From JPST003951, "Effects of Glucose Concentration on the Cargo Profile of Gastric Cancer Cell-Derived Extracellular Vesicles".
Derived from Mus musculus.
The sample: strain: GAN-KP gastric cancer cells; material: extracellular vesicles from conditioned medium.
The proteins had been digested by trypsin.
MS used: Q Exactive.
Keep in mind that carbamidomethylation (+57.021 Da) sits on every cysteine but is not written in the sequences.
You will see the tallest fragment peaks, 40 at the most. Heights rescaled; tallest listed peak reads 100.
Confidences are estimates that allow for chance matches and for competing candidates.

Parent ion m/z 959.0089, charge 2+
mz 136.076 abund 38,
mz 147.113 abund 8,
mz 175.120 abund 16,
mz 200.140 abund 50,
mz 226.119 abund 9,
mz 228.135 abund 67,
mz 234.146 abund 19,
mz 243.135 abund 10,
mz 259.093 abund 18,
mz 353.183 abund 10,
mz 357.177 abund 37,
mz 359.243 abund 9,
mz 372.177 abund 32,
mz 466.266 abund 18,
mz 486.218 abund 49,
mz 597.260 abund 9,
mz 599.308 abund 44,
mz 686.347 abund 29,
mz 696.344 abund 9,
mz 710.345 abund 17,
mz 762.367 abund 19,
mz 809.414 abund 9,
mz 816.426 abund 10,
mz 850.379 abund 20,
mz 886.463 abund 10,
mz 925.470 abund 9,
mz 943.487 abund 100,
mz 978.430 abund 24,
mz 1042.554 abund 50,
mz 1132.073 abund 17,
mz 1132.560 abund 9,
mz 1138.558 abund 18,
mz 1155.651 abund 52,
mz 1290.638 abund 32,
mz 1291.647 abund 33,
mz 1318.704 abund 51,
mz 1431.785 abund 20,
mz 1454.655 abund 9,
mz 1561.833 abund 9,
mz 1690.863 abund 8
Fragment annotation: imm. Y = 136.076, y1 = 147.113, a2 = 200.140, b2 = 228.135, y2 = 234.146, internal LE = 243.135, internal EE = 259.093, b3 = 357.177, internal LEE = 372.177, b4 = 486.218, b5 = 599.308, y6 = 686.347, b6 = 762.367, y8 = 886.463, y9-H2O = 925.470, y9 = 943.487, y10 = 1042.554, y13 = 1431.785
Putative peptide: NLEELYLVGSLSHDISK - very high
Mods: none
Precursor mass error: +7.4 ppm
Backbone bonds with an ion: 11 of 16
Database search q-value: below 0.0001
Protein: Volume-regulated anion channel subunit LRRC8C (Lrrc8c, Q8R502)
Neutral mass: 1916.003 Da
Order not fixed by the main ion series: N1-L2, S10-L11, S12-I15